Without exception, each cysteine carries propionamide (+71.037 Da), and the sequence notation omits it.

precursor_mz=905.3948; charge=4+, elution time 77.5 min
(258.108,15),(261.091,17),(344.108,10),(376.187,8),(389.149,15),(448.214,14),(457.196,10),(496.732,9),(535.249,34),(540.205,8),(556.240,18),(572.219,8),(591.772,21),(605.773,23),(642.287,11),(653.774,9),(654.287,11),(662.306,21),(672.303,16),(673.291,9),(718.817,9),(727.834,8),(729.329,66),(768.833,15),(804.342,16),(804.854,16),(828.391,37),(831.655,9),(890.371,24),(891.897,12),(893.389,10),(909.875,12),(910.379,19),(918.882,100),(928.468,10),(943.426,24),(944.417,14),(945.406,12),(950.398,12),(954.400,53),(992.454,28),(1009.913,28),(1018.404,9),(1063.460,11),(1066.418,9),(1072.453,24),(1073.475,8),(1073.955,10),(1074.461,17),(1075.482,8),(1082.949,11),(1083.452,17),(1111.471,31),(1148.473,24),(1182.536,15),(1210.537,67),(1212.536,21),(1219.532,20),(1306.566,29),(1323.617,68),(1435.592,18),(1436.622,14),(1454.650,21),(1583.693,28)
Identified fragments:
258.108: internal-EQ
261.091: internal-ME
376.187: b3
389.149: internal-MEQ
448.214: y4
535.249: y5
556.240: b10 2+
605.773: b11 2+
642.287: b5
653.774: y12 2+
654.287: y6-H2O
662.306: b12 2+
672.303: y6
718.817: b13-H2O 2+
727.834: b13 2+
729.329: y7
768.833: y14 2+
804.342: y15 2+
828.391: y8
890.371: y17 2+
891.897: b16 2+
909.875: y18-H2O 2+
910.379: y18-NH3 2+
918.882: y18 2+
943.426: y9
945.406: y19-H2O 2+
954.400: y19 2+
1009.913: y20-NH3 2+
1072.453: y10
1073.955: y21-H2O 2+
1074.461: y21-NH3 2+
1082.949: y21 2+
1083.452: y21 2+ iso1
1111.471: b10
1148.473: y22 2+
1182.536: a11
1210.537: b11
1219.532: y11
1306.566: y12
1323.617: b12
1435.592: y13
1436.622: b27-H2O 2+
1454.650: b13
1583.693: b14
Best candidate: FLDEHPGGEEVLMEQAGGDATESFEDVGHSSDAR
Reliability: very strong
Formula: C151H224N42O60S
Theoretical neutral mass: 3617.5489 Da
Error: +0.3 ppm
Share of listed intensity explained: 82%
Bond coverage: 22 of 33
Source protein: Cytochrome b5 type B (CYB5B, A0ABI0P008)
Residues: 55-88
Species: Bos taurus
Precursor neutral mass: 3617.550 Da
Residues the ladder does not order: F1-D3, E4-H5, P6-E10, G18-D19, S31-R34

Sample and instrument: The biological source of the sample is Bos taurus. Sample details: strain: German Holstein; material: kidney cortex and medulla; medium: total mixed ration, 15% crude protein. The proteins had been digested by trypsin. The instrument used was Q Exactive HF.